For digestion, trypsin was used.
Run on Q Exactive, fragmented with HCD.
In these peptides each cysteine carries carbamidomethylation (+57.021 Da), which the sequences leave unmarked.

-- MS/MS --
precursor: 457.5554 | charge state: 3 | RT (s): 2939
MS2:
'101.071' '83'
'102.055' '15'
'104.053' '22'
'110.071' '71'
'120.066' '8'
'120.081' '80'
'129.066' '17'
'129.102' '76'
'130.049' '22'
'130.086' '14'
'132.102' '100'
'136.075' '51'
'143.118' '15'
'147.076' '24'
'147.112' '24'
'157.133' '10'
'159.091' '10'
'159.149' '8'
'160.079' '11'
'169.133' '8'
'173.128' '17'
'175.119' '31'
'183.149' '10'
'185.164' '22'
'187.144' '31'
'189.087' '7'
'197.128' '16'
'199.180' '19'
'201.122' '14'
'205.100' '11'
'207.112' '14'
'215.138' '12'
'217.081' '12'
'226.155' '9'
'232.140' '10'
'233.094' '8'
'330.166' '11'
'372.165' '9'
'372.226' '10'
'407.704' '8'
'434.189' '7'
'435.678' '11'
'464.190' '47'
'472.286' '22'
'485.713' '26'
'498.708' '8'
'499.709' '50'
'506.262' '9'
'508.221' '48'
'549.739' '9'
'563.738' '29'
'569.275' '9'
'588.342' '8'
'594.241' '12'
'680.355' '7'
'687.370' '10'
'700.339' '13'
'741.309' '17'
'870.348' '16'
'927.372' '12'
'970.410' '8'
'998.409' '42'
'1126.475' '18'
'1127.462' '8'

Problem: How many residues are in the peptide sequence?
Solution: Number of residues: 12.

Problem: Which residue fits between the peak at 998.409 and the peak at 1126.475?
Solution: Peak-to-peak difference 128.066; matches glutamine (Q), residue mass 128.059.

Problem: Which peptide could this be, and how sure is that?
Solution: MTSHHFEGAQIL
Confidence in the match: confident, 99%

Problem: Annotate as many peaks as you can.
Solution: 101.071 imm(Q) | 102.055 imm(E) | 104.053 imm(M) | 110.071 imm(H) | 120.081 imm(F) | 132.102 y1 | 205.100 a2 | 233.094 b2 | 435.678 b7(2+) | 464.190 b8(2+) | 499.709 b9(2+) | 563.738 b10(2+) | 594.241 b5 | 741.309 b6 | 870.348 b7 | 927.372 b8 | 970.410 a9 | 998.409 b9 | 1126.475 b10